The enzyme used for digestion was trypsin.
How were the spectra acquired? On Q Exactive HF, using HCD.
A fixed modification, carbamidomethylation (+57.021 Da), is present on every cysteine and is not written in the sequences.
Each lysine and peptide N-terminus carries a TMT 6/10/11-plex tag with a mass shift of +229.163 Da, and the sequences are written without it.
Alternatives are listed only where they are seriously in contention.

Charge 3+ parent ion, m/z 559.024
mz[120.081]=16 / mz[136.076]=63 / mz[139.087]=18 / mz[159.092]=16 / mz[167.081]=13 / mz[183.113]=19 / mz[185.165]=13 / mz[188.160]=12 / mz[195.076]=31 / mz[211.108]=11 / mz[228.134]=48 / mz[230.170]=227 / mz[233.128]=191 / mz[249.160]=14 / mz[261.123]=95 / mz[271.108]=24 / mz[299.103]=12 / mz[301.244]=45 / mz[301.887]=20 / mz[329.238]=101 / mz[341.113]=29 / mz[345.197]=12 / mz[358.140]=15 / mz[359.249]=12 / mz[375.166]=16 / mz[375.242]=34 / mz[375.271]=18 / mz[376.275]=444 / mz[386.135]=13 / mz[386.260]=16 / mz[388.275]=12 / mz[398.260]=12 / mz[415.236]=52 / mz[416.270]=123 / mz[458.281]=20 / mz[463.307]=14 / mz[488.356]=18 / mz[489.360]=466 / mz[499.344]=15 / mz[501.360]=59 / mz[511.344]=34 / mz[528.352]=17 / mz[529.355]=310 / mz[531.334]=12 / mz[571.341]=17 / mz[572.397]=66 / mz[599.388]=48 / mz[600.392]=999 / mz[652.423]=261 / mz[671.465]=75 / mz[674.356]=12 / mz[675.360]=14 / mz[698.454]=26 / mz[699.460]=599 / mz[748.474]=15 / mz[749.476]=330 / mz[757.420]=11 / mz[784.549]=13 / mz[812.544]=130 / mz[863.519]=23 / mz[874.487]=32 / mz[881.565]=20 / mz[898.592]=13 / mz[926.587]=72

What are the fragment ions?
376.275 y1 +K; 489.360 y2 +I; 652.423 y3 +Y; 749.476 y4 +P; 375.242 y4++; 863.519 y5 +N; 329.238 b1 +V; 416.270 b2 +S; 529.355 b3 +L; 600.392 b4 +A; 699.460 b5 +V; 812.544 b6 +L; 926.587 b7 +N; 359.249 y1-NH3; 398.260 b2-H2O; 511.344 b3-H2O; 301.244 a1; 388.275 a2; 501.360 a3; 572.397 a4; 671.465 a5; 784.549 a6; 898.592 a7; 228.134 internal LN; 233.128 internal PY-CO; 261.123 internal PY; 375.166 internal NPY; 136.076 immonium Y; 230.170 whole tag

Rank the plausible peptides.
VSLAVLNPYIK
Probability correct: 0.99